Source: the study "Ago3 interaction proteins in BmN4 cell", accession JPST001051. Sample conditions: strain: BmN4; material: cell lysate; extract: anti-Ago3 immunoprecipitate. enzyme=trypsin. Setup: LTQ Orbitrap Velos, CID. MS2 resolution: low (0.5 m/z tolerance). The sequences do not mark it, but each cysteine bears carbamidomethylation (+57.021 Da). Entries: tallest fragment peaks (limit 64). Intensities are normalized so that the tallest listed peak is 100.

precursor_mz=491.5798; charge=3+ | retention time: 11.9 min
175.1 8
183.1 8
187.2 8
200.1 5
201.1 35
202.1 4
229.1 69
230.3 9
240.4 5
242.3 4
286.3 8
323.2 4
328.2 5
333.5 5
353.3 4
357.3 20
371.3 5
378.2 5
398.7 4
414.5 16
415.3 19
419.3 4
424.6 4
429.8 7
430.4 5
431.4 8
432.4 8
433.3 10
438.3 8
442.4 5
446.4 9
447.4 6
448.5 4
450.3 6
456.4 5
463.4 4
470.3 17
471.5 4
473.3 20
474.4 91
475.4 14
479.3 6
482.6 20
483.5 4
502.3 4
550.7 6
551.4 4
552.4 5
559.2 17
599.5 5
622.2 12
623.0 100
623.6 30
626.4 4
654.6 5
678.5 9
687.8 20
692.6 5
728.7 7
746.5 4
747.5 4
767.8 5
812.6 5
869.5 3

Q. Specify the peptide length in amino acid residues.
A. A total of 13 residues.

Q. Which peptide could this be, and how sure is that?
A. VEGALEEQFHTGR
Posterior probability: 99%

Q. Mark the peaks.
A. y1 175.1, y9^2 559.2, y11^2 623.0, y12^2 687.8, b2 229.1, b4 357.3, y12-18^2 678.5, a2 201.1, y4 or b5 470.3

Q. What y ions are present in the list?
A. y1, y9, y11 and y12.

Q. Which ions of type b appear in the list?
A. b2 and b4.